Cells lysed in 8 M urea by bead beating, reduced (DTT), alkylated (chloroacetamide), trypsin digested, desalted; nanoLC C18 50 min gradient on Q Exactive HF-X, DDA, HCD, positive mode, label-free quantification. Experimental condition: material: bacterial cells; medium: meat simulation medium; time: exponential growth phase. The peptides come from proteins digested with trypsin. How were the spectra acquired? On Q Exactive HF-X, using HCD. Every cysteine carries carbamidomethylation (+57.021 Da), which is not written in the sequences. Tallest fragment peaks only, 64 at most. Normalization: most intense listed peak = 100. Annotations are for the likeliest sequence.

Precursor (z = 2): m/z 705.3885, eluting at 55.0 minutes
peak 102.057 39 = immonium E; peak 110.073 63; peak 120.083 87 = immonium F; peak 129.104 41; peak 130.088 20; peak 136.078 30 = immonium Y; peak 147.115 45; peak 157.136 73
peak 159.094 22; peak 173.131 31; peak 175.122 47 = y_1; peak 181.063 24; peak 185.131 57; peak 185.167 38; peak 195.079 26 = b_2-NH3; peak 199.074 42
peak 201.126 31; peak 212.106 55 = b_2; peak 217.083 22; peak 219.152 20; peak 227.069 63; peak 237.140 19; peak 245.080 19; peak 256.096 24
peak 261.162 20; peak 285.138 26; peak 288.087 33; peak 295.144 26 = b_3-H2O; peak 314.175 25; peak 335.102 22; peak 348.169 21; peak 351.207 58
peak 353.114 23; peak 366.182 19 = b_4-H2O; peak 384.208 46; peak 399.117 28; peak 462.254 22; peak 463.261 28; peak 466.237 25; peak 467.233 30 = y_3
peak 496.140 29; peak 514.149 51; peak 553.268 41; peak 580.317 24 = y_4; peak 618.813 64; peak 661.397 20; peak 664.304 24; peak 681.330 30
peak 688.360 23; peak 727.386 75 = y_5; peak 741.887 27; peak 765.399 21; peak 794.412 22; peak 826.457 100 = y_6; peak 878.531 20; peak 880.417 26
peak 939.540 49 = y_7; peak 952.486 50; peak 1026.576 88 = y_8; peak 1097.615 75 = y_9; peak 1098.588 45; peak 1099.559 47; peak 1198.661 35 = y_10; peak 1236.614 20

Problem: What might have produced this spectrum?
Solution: NPTASIVFLYER (confident, 99%)
Probably co-isolated: EDGDDVFVHFSAIQSDGFK/3 at m/z 705.00, with y_1 147.115, b_2 245.080, y_3 351.207, y_4 466.237, y_5 553.268, y_6 681.330, y_7 794.412, y_9 952.486, y_10 1099.559, y_11 1236.614